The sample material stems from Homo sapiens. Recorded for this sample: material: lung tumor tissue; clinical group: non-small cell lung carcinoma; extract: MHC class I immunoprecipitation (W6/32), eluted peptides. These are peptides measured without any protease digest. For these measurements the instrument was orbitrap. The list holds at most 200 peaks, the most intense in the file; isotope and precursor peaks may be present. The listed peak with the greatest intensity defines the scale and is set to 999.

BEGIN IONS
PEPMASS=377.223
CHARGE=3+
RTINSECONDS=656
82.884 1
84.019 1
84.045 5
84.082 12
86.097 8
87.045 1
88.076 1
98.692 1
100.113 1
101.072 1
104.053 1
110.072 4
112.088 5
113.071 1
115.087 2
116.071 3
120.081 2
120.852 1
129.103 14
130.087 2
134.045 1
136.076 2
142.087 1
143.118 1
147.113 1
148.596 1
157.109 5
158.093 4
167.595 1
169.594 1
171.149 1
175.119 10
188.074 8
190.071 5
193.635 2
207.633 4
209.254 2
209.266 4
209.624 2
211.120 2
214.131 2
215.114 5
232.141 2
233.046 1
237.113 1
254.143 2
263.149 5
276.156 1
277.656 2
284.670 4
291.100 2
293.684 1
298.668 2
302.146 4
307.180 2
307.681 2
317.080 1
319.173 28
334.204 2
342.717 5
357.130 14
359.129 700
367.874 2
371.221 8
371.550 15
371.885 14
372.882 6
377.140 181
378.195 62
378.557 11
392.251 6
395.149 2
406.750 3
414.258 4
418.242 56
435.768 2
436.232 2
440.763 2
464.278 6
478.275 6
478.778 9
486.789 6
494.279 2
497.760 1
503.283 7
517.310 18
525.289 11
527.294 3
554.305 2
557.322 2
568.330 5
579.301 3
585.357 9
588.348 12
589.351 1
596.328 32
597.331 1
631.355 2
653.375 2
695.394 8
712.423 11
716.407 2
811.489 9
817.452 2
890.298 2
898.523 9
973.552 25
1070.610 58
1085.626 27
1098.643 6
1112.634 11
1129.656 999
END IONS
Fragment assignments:
- y1, 175.119
- y2, 232.141
- y3, 319.173
- y4, 418.242
- y4^2, 209.624
- y5, 517.310
- y6, 588.348
- y7, 716.407
- y8, 817.452
- y9, 973.552
- b2^2, 157.109
- b3, 414.258
- b3^2, 207.633
- b5^2, 307.180
- b6, 712.423
- b7, 811.489
- b8, 898.523
- b9^2, 478.275
- y1-17, 158.093
- y2-18, 214.131
- y2-17, 215.114
- y3-17, 302.146
- b2-17^2, 148.596
- b4-17, 525.289
- b4-17^2, 263.149
- b5-17, 596.328
- b5-17^2, 298.668
- b6-17, 695.394
- b8-18^2, 440.763
- parent-18^3, 371.221
- parent-17^3, 371.550
- parent, 1129.656
- immonium Q-17, 84.045
- immonium Q, 101.072
- immonium R-17, 112.088
- parent-17^3+i, 371.885
- y6+i, 589.351
- b5-17+i, 597.331
Best match: RRTQAVVSGR
Conf.: 90%
Mods: none
Molecular formula: C45H84N20O14
Calculated mass: 1128.6476 Da
Matched intensity: 51%
Cleavages seen: 9 of 9
From protein: YTH domain-containing protein 1 (YTHDC1, Q96MU7)
Residues: 665-674
Precursor neutral mass: 1128.647 Da
Residues whose order the peaks leave open: none